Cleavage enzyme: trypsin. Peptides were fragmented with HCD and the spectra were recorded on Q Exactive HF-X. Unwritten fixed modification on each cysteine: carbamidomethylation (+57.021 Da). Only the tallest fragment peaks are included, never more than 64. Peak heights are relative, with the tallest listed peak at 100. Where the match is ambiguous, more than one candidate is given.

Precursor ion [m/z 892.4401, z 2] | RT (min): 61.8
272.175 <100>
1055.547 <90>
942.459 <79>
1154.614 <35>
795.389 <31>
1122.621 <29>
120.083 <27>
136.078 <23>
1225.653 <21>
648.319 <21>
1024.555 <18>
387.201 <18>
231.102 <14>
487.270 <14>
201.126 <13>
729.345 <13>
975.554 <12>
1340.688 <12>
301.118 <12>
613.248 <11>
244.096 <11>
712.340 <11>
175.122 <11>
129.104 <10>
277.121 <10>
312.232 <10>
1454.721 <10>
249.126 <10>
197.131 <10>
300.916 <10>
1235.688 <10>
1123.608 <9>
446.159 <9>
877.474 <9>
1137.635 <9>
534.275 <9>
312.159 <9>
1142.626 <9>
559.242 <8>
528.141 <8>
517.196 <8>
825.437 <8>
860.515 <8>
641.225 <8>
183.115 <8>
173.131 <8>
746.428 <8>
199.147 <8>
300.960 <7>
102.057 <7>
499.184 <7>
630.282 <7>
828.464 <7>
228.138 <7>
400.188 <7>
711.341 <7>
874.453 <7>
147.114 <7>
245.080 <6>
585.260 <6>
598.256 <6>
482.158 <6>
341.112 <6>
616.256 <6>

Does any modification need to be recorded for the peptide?
No reportable modification.

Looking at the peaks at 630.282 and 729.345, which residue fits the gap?
A gap of 99.063 fits valine (V), residue mass 99.068.

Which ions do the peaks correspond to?
231.102 [y(2)+] | 387.201 [y(3)+] | 534.275 [y(4)+] | 648.319 [y(5)+] | 795.389 [y(6)+] | 942.459 [y(7)+] | 1055.547 [y(8)+] | 1154.614 [y(9)+] | 1225.653 [y(10)+] | 1340.688 [y(11)+] | 1454.721 [y(12)+] | 201.126 [b(2)+] | 559.242 [b(5)+] | 630.282 [b(6)+] | 729.345 [b(7)+] | 183.115 [b(2)-H2O+] | 312.159 [b(3)-H2O+] | 711.341 [b(7)-H2O+] | 173.131 [a(2)+] | 244.096 [EN internal] | 301.118 [NDA internal] | 400.188 [NDAV internal] | 446.159 [SEND internal] | 102.057 [immonium E] | 120.083 [immonium F]

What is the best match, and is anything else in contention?
1. LSENDAVIFFNFRPD 90%

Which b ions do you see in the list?
b2, b5, b6 and b7.